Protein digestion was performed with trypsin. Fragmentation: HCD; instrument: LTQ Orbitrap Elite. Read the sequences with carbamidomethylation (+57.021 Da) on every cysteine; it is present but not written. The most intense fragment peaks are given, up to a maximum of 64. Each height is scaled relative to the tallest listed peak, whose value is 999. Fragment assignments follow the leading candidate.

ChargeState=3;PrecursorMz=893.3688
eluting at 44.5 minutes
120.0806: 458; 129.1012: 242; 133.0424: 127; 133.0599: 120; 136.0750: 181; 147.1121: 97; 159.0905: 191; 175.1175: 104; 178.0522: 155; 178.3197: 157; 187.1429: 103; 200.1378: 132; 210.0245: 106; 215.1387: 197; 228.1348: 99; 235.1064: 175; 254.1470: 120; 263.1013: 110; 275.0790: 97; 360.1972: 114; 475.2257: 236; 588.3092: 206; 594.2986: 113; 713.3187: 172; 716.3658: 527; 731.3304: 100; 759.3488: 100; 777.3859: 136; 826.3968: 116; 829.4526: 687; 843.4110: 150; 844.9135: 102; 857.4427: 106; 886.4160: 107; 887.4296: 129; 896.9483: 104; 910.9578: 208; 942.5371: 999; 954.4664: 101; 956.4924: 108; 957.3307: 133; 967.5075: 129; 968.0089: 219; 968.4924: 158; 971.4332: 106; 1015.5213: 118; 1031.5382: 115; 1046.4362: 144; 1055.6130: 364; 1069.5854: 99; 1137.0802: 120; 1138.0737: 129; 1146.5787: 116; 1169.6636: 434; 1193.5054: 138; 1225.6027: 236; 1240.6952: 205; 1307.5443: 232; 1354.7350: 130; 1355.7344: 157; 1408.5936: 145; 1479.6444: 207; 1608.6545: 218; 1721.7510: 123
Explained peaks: 147.1121 = y1; 594.2986 = y4; 886.4160 = y6; 1046.4362 = y7; 1193.5054 = y8; 1307.5443 = y9; 1408.5936 = y10; 1479.6444 = y11; 1608.6545 = y12; 1721.7510 = y13; 971.4332 = y15^2; 263.1013 = b2; 957.3307 = b9; 129.1012 = y1-18; 235.1064 = a2; 275.0790 = CGG internal; 120.0806 = imm F; 133.0424 = imm C(cam); 136.0750 = imm Y
Rank 1: FDCGGAEGYIEATNFCYEHFYK (confidence 99%)
Modifications: only the fixed ones
Formula: C121H160N28O38S2
Mass error: -1.6 ppm
Intensity explained: 27%
Bonds covered: 12 of 21